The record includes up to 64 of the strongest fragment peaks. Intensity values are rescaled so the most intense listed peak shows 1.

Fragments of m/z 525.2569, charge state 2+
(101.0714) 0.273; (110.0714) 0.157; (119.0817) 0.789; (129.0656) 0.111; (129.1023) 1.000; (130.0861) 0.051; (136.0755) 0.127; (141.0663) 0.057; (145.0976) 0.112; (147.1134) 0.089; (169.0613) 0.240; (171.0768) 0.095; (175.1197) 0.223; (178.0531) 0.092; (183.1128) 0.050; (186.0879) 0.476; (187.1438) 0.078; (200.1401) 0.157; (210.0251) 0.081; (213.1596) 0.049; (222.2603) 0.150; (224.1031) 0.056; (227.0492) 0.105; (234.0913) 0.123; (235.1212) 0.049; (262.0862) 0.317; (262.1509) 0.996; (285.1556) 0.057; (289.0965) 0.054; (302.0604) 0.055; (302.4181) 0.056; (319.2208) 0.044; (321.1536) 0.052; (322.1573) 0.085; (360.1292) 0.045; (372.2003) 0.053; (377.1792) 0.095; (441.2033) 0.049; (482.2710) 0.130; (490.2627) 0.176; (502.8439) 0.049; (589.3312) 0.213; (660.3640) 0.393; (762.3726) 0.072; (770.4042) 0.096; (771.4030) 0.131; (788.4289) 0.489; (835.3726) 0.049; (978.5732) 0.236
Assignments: 175.1197 is y1 +R; 262.1509 is y2 +S; 377.1792 is y3 +D; 490.2627 is y4 +I; 589.3312 is y5 +V; 660.3640 is y6 +A; 788.4289 is y7 +Q; 262.0862 is b2 +TC[+57.0215]; 771.4030 is y7-NH3; 234.0913 is a2; 101.0714 is imm. Q
Match: TC[+57.0215]QAVIDSR
P(correct): 99%
Other contenders: none
PTMs: carbamidomethylation on C2
Precursor error: +2.0 ppm
Bond coverage: 7 of 8
Precursor neutral mass: 1048.499 Da
Order taken from the database: T1-C2

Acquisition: Cleavage enzyme: trypsin. Instrument = Orbitrap Fusion. Fragment m/z values are singly charged equivalents where a charge could be assigned, and as recorded otherwise.